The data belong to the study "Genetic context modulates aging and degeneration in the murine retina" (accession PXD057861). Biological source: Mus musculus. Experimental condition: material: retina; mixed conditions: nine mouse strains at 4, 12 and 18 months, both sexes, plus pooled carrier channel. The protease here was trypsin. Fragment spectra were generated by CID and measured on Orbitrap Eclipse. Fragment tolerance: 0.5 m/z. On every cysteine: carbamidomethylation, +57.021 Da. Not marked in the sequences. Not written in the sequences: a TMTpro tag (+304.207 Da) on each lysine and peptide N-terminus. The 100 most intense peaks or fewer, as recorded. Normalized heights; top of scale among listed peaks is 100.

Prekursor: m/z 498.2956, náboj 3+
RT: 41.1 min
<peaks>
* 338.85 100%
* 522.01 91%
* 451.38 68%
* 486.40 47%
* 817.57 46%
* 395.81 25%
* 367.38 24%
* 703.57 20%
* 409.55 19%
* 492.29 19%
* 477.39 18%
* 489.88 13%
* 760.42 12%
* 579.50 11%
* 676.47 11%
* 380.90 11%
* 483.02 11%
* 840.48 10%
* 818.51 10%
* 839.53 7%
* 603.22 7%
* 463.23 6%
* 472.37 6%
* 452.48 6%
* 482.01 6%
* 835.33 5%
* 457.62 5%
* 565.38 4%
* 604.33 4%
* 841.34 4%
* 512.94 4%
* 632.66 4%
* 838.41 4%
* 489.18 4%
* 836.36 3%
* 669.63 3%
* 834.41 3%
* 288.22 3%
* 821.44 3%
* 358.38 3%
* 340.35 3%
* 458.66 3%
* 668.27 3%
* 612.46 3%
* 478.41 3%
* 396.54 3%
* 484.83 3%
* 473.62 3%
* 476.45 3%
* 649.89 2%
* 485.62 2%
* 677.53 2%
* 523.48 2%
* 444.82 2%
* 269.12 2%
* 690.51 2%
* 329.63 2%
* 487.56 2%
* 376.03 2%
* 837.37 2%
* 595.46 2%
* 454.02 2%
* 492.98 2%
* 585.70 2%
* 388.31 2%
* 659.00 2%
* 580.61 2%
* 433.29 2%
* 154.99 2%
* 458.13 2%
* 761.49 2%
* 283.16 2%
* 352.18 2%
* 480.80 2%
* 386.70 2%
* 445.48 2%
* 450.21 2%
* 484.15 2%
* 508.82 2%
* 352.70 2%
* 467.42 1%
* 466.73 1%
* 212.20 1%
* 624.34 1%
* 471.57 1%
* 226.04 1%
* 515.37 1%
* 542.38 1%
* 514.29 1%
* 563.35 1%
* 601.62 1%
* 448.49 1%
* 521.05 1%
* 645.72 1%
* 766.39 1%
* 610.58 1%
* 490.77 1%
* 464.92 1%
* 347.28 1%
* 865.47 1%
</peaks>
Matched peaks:
mz,ion
451.38,y1
579.50,y3
676.47,y4
338.85,y4++
367.38,y5++
395.81,y6++
703.57,b6
760.42,b7
380.90,b7++
817.57,b8
409.55,b8++
486.40,b10++
522.01,b11++
472.37,b3-H2O
477.39,b10-H2O++
492.29,precursor-H2O+++
452.48,y1 13C
580.61,y3 13C
677.53,y4 13C
761.49,b7 13C
818.51,b8 13C
Rank 1: AGGGGVGGPGAK - 99%
Mods: only the fixed ones; Calculated monoisotopic mass: 1491.8655 Da; Precursor error: -0.3 ppm; Explained intensity: 71%; Bond coverage: 6 of 11; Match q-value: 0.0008; Protein: SERPINE1 mRNA-binding protein 1 (Serbp1, Q9CY58); Protein's organism: Mus musculus; Neutral mass: 1491.865 Da; Peptide ends: one end was not made by the enzyme